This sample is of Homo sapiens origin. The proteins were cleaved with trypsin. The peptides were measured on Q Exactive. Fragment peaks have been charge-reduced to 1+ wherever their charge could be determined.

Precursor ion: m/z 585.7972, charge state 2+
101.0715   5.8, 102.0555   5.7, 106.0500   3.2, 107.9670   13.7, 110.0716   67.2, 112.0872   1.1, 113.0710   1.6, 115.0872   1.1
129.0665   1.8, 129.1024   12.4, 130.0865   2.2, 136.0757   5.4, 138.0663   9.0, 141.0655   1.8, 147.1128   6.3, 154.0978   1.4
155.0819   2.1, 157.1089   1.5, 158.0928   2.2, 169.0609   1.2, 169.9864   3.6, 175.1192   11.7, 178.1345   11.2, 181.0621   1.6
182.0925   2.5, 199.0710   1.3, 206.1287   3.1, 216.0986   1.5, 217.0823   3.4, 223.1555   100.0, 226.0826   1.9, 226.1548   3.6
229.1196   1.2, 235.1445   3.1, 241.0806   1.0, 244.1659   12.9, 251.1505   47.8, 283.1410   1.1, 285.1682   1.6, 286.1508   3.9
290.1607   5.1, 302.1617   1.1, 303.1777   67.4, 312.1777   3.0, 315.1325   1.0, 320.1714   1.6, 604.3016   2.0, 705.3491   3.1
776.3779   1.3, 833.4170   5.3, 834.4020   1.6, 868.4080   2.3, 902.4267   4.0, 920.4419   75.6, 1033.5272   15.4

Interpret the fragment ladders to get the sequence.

Taking the precursor at m/z 585.7972 with its charge of 2+, we get a neutral mass of 1169.580 Da.

Take water plus a proton (19.018) as the start and read the y series from the C-terminus:
y1 175.1192: +156.1014 = R
y2 303.1777: +128.0585 = Q
y 604.3016: +301.1239 = possibly D + W
y 705.3491: +101.0475 = T
y 776.3779: +71.0288 = A
y 833.4170: +57.0391 = G
y 920.4419: +87.0249 = S
y 1033.5272: +113.0853 = L/I
From the end of the y ladder to the whole peptide (MH+): 137.06 = H

In the b series, reading runs from the N-terminus and begins at a proton (1.007):
b2 251.1505: +250.1432 = possibly H + L/I
b 868.4080: +617.2575 = an open gap
Spacing between the final b ion and MH+ minus water: 284.17 = possibly Q + R

These singly charged ions give only part of the sequence: HLSGAT[301.1239 Da]QR. L = Leu or Ile.

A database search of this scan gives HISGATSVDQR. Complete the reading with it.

301.1239 Da is SVD, whose residues add up to 301.127.
Total: 1169.579 Da calculated, 1169.580 Da from the precursor.

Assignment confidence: confident, 99%
Fragment matches:
y1+: 175.12
y2+: 303.18
y5+: 604.30
y6+: 705.35
y7+: 776.38
y8+: 833.42
y9+: 920.44
y10+: 1033.53
b2+: 251.15
b9+: 868.41
y1-H2O+: 157.11
y1-NH3+: 158.09
y2-H2O+: 285.17
y2-NH3+: 286.15
y9-H2O+: 902.43
b3-H2O+: 320.17
a2+: 223.16
GA internal: 129.07
SGA internal: 216.10
imm Q: 101.07
imm H: 110.07
imm R-NH3: 112.09